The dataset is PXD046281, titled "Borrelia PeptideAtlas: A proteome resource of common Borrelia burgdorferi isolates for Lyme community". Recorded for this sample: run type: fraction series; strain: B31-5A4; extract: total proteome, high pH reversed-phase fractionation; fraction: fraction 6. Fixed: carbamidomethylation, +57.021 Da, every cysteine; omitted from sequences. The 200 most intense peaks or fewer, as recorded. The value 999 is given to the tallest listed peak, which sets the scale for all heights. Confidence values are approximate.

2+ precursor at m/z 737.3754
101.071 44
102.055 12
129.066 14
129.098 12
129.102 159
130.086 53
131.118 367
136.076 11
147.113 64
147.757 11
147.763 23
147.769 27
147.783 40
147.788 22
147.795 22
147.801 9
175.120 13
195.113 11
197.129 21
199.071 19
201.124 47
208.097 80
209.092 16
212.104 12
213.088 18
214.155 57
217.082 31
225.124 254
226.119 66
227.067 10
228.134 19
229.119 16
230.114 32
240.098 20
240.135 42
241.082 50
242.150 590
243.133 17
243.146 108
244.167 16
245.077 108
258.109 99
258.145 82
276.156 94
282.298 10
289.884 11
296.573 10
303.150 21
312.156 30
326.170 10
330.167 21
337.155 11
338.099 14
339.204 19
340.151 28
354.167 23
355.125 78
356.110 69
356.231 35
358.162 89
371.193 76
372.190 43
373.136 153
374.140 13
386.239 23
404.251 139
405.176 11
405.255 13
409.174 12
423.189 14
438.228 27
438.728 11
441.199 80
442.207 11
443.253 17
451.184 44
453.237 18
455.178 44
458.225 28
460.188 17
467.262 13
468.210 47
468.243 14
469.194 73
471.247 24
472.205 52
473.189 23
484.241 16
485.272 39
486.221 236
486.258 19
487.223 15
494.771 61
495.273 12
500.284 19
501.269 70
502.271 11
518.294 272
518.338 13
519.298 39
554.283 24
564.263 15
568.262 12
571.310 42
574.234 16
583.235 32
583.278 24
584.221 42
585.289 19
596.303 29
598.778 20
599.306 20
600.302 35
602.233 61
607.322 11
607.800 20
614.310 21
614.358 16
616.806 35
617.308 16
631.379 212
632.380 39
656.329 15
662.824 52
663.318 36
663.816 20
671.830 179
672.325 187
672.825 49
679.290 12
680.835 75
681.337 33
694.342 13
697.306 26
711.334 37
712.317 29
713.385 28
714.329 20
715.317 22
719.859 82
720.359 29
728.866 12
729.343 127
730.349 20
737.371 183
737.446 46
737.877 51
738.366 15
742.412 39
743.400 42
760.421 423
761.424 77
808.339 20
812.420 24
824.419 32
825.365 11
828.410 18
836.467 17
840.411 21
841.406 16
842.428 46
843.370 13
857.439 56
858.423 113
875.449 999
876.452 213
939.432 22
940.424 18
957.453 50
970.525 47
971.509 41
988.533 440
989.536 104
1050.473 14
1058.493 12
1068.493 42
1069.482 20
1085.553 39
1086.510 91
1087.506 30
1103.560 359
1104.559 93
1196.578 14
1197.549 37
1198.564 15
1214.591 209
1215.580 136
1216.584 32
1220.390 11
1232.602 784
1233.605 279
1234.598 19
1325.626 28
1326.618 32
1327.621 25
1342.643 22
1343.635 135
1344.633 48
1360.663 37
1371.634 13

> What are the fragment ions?
  101.071 imm Q
  102.055 imm E
  129.102 y1-H2O
  130.086 y1-NH3
  147.113 y1
  201.124 int DI-CO
  214.155 a2
  217.082 int ED-CO
  225.124 b2-NH3
  227.067 int ED-H2O
  228.134 int IN
  229.119 int DI
  230.114 int QE-CO
  240.098 int QE-H2O
  242.150 b2
  243.133 int EI
  243.146 int NK
  245.077 int ED
  258.109 int QE
  258.145 y2-H2O
  276.156 y2
  340.151 int EDI-H2O
  354.167 b3-NH3
  355.125 int QED-H2O
  356.231 int INK
  358.162 int EDI
  371.193 b3
  372.190 int NKE
  373.136 int QED
  374.140 int QED iso1
  386.239 y3-H2O
  404.251 y3
  405.255 y3 iso1
  438.228 y7^2
  438.728 y7^2 iso1
  458.225 a4
  468.210 b4-H2O
  469.194 b4-NH3
  471.247 int IN[Deamidated]EI
  472.205 int N[Deamidated]EIN
  473.189 int EDIN[Deamidated]
  485.272 int EINK
  486.221 b4
  486.258 y8-NH3^2
  487.223 b4 iso1
  494.771 y8^2
  495.273 y8^2 iso1
  500.284 y4-H2O
  501.269 y4-NH3
  502.271 y4-NH3 iso1
  518.294 y4
  519.298 y4 iso1
  571.310 a5
  599.306 b5
  607.800 y10-H2O^2
  614.358 y5-NH3
  616.806 y10^2
  617.308 y10^2 iso1
  631.379 y5
  632.380 y5 iso1
  671.830 y11-H2O^2
  672.325 y11-NH3^2
  672.825 y11-NH3^2 iso1
  680.835 y11^2
  681.337 y11^2 iso1
  697.306 b6-NH3
  714.329 b6
  728.866 prec-NH3^2
  737.371 prec^2
  737.877 prec^2 iso1
  738.366 prec^2 iso2
  742.412 y6-H2O
  743.400 y6-NH3
  760.421 y6
  761.424 y6 iso1
  825.365 b7-H2O
  843.370 b7
  857.439 y7-H2O
  858.423 y7-NH3
  875.449 y7
  876.452 y7 iso1
  939.432 b8-NH3
  940.424 b8-NH3 iso1
  970.525 y8-H2O
  971.509 y8-NH3
  988.533 y8
  989.536 y8 iso1
  1085.553 y9-H2O
  1103.560 y9
  1104.559 y9 iso1
  1214.591 y10-H2O
  1215.580 y10-H2O iso1
  1216.584 y10-H2O iso2
  1232.602 y10
  1233.605 y10 iso1
  1234.598 y10 iso2
  1342.643 y11-H2O
  1343.635 y11-NH3
  1344.633 y11-NH3 iso1
  1360.663 y11

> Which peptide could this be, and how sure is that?
IQEDIN[Deamidated]EINKEK [confident, 99%]

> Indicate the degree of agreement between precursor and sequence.
From the calculated m/z, 737.3752, an error of +0.3 ppm follows.